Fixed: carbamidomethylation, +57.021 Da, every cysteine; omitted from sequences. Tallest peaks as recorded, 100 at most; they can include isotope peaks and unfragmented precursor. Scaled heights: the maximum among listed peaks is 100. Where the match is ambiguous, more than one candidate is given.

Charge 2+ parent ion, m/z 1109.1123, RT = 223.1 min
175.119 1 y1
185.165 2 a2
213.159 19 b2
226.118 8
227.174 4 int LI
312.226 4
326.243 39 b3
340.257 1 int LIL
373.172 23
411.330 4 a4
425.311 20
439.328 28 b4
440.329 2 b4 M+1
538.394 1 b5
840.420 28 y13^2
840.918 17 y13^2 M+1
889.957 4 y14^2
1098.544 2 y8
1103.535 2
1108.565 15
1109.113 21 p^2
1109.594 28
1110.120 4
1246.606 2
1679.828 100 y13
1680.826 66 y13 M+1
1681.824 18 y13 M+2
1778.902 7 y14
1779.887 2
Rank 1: VLILVPENLQHQWLVEMR
Chance of being right: 0.90
Other contenders: nothing close
Elemental formula: C102H165N27O26S
Calculated mass: 2216.2140 Da
Precursor error: -1.8 ppm
Explained intensity: 77%
Backbone bonds with an ion: 6 of 17
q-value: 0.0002
Neutral mass: 2216.210 Da

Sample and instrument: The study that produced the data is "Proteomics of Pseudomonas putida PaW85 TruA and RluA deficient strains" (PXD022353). The sample is from Pseudomonas putida KT2440. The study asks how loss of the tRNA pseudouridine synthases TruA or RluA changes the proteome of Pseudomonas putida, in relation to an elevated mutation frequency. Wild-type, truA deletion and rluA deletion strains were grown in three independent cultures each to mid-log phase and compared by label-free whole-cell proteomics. The sample: strain: PaW85 (KT2440 isogenic); material: whole cells; genotype: wild type; medium: M9 glucose + casamino acids; time: mid-log phase. The protease here was trypsin. Data were collected on LTQ Orbitrap XL.